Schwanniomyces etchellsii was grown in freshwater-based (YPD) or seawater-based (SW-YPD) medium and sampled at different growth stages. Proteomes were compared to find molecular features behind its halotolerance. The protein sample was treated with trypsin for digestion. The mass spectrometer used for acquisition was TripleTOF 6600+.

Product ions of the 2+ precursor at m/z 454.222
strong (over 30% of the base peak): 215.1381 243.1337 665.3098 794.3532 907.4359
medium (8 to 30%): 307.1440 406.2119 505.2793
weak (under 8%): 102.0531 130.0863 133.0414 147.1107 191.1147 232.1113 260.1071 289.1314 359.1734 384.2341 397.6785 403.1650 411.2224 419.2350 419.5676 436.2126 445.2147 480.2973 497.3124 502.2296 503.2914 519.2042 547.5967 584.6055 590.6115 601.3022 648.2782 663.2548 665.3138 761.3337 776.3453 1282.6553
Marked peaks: y1 +K at 147.1107 | y2 +C[+57.0215] at 307.1440 | y3 +V at 406.2119 | y4 +V at 505.2793 | y5 +C[+57.0215] at 665.3098 | y6 +E at 794.3532 | y6++ at 397.6785 | b2 +LE at 243.1337 | b3 +C[+57.0215] at 403.1650 | b4 +V at 502.2296 | b5 +V at 601.3022 | b6 +C[+57.0215] at 761.3337 | y1-NH3 at 130.0863 | y2-H2O at 289.1314 | y5-NH3 at 648.2782 | y6-H2O at 776.3453 | a2 at 215.1381 | p-H2O++ at 445.2147 | p at 907.4359 | int(C[+57.0215]V-CO) at 232.1113 | int(C[+57.0215]V) at 260.1071 | int(C[+57.0215]VV) at 359.1734 | int(C[+57.0215]VVC[+57.0215]) at 519.2042 | C(cam) immonium at 133.0414
Interpretation: LEC[+57.0215]VVC[+57.0215]K, probability 99%
Molecular formula: C37H66N10O12S2; Calculated mass: 906.4303 Da; Share of listed intensity explained: 90%; Bonds covered: 6 of 6; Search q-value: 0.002; Residues the ladder does not order: none